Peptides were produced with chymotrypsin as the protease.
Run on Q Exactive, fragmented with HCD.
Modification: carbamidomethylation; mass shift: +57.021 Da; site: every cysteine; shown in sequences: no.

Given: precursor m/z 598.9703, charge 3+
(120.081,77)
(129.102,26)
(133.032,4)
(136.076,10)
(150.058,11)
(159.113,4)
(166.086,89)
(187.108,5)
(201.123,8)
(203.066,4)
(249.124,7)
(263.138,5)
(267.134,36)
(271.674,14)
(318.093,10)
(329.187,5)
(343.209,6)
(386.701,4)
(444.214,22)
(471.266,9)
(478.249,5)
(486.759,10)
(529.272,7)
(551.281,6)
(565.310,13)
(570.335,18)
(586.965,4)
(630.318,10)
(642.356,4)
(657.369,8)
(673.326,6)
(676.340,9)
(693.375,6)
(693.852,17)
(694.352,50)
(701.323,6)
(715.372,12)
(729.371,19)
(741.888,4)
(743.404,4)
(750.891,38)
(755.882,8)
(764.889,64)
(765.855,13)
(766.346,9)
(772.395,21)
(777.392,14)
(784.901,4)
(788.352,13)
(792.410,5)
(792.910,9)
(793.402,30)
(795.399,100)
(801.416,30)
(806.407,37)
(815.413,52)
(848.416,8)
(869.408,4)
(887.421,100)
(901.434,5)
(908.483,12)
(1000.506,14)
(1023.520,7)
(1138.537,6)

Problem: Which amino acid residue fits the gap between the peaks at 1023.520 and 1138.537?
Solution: The step is 115.017; aspartate (D) has residue mass 115.027 and matches it.

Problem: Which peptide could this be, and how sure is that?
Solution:
1. VSRQVSDDLTERAATF (near certain)

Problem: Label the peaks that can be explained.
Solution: [(120.081, "immonium F"), (159.113, "a2"), (166.086, "y1"), (187.108, "b2"), (203.066, "internal SD"), (249.124, "y2-H2O"), (267.134, "y2"), (318.093, "internal SDD"), (329.187, "b6 2+"), (343.209, "b3"), (386.701, "b7 2+"), (444.214, "b8 2+"), (471.266, "b4"), (551.281, "b10 2+"), (565.310, "y5"), (570.335, "b5"), (657.369, "b6"), (676.340, "y6-H2O"), (693.852, "b12 2+"), (694.352, "y6"), (729.371, "b13 2+"), (755.882, "b14-H2O 2+"), (764.889, "b14 2+"), (772.395, "b7"), (777.392, "y7-H2O"), (795.399, "y7"), (806.407, "b15-H2O 2+"), (815.413, "b15 2+"), (848.416, "y15 2+"), (869.408, "b8-H2O"), (887.421, "b8"), (908.483, "y8"), (1000.506, "b9"), (1023.520, "y9"), (1138.537, "y10")]

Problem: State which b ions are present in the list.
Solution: b2, b3, b4, b5, b6, b7, b8, b9, b10, b12, b13, b14 and b15.